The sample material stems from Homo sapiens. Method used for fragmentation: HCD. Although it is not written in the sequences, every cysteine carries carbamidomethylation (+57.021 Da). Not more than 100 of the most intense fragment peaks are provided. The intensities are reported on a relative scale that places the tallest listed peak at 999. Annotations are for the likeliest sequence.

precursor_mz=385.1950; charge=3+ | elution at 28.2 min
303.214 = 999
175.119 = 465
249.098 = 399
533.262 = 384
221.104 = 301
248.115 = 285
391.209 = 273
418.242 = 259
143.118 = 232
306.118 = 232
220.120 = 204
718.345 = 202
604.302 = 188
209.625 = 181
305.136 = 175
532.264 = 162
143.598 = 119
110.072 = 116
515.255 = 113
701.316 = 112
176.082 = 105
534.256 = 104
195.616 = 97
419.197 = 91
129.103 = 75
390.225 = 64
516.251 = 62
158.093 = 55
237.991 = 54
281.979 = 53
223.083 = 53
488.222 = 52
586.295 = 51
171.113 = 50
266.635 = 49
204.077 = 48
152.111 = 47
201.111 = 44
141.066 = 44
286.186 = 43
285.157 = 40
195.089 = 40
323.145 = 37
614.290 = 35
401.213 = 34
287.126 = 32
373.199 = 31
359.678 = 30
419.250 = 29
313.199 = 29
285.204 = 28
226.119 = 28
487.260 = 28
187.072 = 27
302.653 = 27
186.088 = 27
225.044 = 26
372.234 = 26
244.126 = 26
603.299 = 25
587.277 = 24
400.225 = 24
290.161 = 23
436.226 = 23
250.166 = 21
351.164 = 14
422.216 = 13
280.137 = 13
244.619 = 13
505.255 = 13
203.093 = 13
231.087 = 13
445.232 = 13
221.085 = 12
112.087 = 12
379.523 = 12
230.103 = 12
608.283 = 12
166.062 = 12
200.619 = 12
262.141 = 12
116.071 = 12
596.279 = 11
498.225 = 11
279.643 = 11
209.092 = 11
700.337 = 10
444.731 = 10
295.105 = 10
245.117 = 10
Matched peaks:
175.119  y1 +R
303.214  y2 +K
152.111  y2^2
418.242  y3 +D
209.625  y3^2
533.262  y4 +D
604.302  y5 +A
302.653  y5^2
718.345  y6 +N
359.678  y6^2
444.731  y8^2 +GI
323.145  b3 +QHG
436.226  b4 +I
158.093  y1-NH3
285.204  y2-H2O
286.186  y2-NH3
143.598  y2-NH3^2
400.225  y3-H2O
401.213  y3-NH3
200.619  y3-H2O^2
201.111  y3-NH3^2
515.255  y4-H2O
516.251  y4-NH3
586.295  y5-H2O
587.277  y5-NH3
700.337  y6-H2O
701.316  y6-NH3
351.164  y6-NH3^2
248.115  b2-H2O
249.098  b2-NH3
305.136  b3-H2O
306.118  b3-NH3
419.197  b4-NH3
532.264  b5-H2O
266.635  b5-H2O^2
603.299  b6-H2O
379.523  parent-NH3^3
143.118  internal-GI-CO
171.113  internal-GI
186.088  internal-NA
187.072  internal-AD
195.089  internal-HG
285.157  internal-GIN
422.216  internal-HGIN
110.072  immonium H
112.087  immonium R-NH3
Proposed peptides: {"QHGINADDKR": "confident"}
Modifications: none
Formula: C46H76N18O17
Calculated mass: 1152.5636 Da
Precursor error: -0.4 ppm
Observed mass: 1152.563 Da
Residues whose order the peaks leave open: Q1-H2